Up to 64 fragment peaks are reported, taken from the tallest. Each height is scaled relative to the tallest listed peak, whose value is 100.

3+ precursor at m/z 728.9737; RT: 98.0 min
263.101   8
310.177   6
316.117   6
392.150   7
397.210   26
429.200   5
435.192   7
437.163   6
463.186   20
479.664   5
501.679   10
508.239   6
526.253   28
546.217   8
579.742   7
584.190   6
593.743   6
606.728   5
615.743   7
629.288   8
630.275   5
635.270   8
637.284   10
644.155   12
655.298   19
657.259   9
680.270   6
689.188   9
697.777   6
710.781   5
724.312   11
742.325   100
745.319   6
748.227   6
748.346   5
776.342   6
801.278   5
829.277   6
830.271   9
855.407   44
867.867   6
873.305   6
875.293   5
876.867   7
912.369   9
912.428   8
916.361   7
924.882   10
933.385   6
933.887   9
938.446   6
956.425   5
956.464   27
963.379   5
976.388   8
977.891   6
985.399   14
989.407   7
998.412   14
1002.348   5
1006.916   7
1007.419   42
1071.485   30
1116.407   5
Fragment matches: y2 +YK at 310.177; y3 +S at 397.210; y4 +E at 526.253; y5 +E at 655.298; y6 +S at 742.325; y7 +L at 855.407; y8 +T at 956.464; y9 +D at 1071.485; y16^2 at 933.385; y17^2 +F at 1006.916; b4 at 435.192; b6 +EA at 635.270; b7 +I at 748.346; y4-18 at 508.239; y5-18 at 637.284; y6-18 at 724.312; y8-18 at 938.446; y12-17^2 at 710.781; y16-17^2 at 924.882; y17-17^2 at 998.412; b5-18 at 546.217; int. FD at 263.101; int. DEA at 316.117; int. FDE at 392.150; int. DEAI at 429.200; int. AFDE at 463.186; y16^2 13C at 933.887
First choice: TAFDEAIAELDTLSEESYK plus an iron(III) ion in place of three protons (+52.911 Da), site not determined (high, 90%)
Organism: Homo sapiens

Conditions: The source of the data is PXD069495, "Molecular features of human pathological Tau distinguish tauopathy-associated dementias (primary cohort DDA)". Organism of origin: Homo sapiens. Proteolysis: trypsin. Data acquired on timsTOF Pro.